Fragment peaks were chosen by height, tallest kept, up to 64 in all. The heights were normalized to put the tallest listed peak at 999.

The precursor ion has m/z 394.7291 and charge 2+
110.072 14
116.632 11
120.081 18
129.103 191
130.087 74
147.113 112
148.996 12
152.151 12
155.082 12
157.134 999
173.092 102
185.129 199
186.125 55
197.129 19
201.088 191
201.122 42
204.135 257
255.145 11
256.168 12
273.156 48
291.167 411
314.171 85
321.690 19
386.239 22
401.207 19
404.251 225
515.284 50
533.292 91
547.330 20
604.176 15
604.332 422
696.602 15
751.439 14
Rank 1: AIAELSGK (prob. 0.99)
Modifications: none; Formula: C34H61N9O12; Calculated mass: 787.4440 Da; Bond coverage: 6 of 7; Protein's organism: Neurospora crassa; Residues the ladder does not order: A1-I2
What each peak is: 157.134 (a_2), 604.332 (y_6), 291.167 (y_3), 204.135 (y_2), 404.251 (y_4), 185.129 (b_2), 201.088 (int AE), 129.103 (y_1-18), 147.113 (y_1), 173.092 (int AE-28), 533.292 (y_5), 314.171 (int IAE), 130.087 (y_1-17), 186.125 (y_2-18), 515.284 (y_5-18), 273.156 (y_3-18), 201.122 (int LS), 386.239 (y_4-18), 401.207 (int AELS), 256.168 (b_3)

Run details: Species: Neurospora crassa. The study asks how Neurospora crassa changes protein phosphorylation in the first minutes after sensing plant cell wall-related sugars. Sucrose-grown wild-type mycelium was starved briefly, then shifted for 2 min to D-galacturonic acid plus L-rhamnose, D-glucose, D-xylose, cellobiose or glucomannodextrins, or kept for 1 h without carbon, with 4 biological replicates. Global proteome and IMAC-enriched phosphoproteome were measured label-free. Sample conditions: strain: FGSC 2489; genotype: wild type; medium: Vogel's salts, pre-grown on 2% sucrose; treatment: D-xylose; dose: 2 mM; time: 2 minute. For digestion, trypsin was used. Analysis was carried out on Q Exactive.